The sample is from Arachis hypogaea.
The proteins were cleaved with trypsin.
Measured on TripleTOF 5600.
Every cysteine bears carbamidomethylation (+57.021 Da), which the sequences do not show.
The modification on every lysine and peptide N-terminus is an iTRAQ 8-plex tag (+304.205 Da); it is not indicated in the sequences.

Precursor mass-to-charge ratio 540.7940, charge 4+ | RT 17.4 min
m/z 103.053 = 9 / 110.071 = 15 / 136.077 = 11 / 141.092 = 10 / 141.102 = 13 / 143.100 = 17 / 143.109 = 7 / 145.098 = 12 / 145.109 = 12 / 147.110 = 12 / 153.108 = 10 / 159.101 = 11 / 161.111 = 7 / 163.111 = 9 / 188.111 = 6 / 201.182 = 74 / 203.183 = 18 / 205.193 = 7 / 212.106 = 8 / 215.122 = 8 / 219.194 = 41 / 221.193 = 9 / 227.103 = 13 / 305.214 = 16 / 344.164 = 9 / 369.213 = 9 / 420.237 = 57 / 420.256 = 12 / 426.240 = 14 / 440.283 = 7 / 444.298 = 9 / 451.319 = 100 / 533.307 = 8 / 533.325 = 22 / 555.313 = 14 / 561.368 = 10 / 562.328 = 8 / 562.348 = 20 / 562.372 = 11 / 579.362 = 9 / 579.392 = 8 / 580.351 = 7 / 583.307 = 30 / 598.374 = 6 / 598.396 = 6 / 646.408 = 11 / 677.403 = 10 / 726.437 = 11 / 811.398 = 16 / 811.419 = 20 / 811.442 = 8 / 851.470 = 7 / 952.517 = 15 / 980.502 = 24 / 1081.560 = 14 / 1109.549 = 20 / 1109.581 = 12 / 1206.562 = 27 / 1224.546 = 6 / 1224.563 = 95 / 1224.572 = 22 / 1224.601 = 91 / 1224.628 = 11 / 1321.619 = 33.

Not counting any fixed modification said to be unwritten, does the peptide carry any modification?
No.

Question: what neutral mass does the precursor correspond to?
2159.147 Da, calculated as (m/z − 1.00728) × 4.

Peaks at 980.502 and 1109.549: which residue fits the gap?
The separation is 129.047, consistent with glutamate (E) at residue mass 129.043.

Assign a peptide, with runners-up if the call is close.
RFENEEDPLFQK, probability 99%

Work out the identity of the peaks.
ion	m/z
b3++	369.21
b4++	426.24
y1+	451.32
y2-NH3+	562.35
y3+	726.44
b4+	851.47
b5+	980.50
b6+	1109.55
b7-H2O+	1206.56
b7+	1224.57
b8+	1321.62

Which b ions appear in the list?
b3, b4, b5, b6, b7 and b8.

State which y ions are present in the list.
y1 and y3.

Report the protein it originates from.
Trans-cinnamate 4-monooxygenase (Ahy_B07g087320, A0A444YBS5), residues 194 to 205.